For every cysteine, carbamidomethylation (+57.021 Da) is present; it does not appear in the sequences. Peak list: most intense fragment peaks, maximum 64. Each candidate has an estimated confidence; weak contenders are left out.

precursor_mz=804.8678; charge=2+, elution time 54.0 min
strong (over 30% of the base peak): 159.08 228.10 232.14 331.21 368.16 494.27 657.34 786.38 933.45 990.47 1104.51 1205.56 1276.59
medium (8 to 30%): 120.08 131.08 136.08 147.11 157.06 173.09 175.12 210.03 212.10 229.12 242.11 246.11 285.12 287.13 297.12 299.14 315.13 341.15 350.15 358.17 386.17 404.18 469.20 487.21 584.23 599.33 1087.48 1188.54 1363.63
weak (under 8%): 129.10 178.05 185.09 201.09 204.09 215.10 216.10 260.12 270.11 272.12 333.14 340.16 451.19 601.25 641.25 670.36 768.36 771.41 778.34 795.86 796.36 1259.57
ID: TGSSATNGFEYYVGR (confidence 99%)
Calculated mass: 1607.7216 Da; Precursor error: -0.3 ppm; Share of listed intensity explained: 78%; Bond coverage: 13 of 14; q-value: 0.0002; Source protein: Uncharacterized protein (PLOB_00037978, A0ABN8P6G8); Residues whose order the peaks leave open: T1-G2
Peaks accounted for:
mz,ion
175.12,y1
232.14,y2
331.21,y3
494.27,y4
657.34,y5
786.38,y6
933.45,y7
990.47,y8
1104.51,y9
1205.56,y10
1276.59,y11
1363.63,y12
159.08,b2
246.11,b3
333.14,b4
404.18,b5
768.36,y6-H2O
1087.48,y9-NH3
1188.54,y10-NH3
1259.57,y11-NH3
228.10,b3-H2O
315.13,b4-H2O
386.17,b5-H2O
487.21,b6-H2O
601.25,b7-H2O
131.08,a2
795.86,prec-H2O^2+
796.36,prec-NH3^2+
173.09,internal AT
216.10,internal TN
242.11,internal SAT-H2O
260.12,internal SAT
287.13,internal ATN
120.08,F immonium
136.08,Y immonium

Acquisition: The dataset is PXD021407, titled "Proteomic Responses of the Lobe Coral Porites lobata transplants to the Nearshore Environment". Source organism: Porites lobata. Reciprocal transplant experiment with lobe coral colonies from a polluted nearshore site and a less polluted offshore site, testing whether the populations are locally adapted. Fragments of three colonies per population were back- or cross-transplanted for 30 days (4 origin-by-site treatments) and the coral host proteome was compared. Sample conditions: material: coral fragment; extract: host S9 post-mitochondrial protein fraction, tryptic digest. Digestion enzyme: trypsin. MS/MS on Q Exactive, fragmentation by HCD.